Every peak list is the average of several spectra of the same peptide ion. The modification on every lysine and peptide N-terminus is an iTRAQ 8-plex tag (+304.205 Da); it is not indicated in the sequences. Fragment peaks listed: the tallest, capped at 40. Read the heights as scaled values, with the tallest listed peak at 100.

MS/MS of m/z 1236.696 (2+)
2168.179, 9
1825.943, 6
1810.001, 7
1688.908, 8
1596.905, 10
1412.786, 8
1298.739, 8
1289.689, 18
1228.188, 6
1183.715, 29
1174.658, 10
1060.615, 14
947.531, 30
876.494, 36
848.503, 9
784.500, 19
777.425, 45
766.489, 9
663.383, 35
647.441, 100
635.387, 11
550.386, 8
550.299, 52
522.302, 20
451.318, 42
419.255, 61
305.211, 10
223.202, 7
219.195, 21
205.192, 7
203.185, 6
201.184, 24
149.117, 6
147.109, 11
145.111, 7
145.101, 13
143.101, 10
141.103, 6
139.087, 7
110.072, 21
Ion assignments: 110.072: imm. H, 305.211: whole tag, 419.255: b1, 451.318: y1, 522.302: a2, 550.299: b2, 550.386: y2, 635.387: a3, 647.441: y3, 663.383: b3, 766.489: y4-18, 777.425: b4, 784.500: y4, 848.503: a5, 876.494: b5, 947.531: b6, 1060.615: b7, 1174.658: b8, 1183.715: y8, 1228.188: precursor-17(2+), 1289.689: b9, 1298.739: y9, 1412.786: y10, 1596.905: y12, 1688.908: b13, 1810.001: y14, 1825.943: b14
Candidate peptides:
  NMINVALNN(deam)GTLQHPVK	0.99
PTMs: deamidation on N9; Calculated mass: 2471.3780 Da; Share of listed intensity explained: 82%; Protein: Small ribosomal subunit protein uS5 (rpsE, P0A7W1); Order taken from the database: G10-Q13

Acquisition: This sample is of Escherichia coli origin. Fragmentation method: HCD.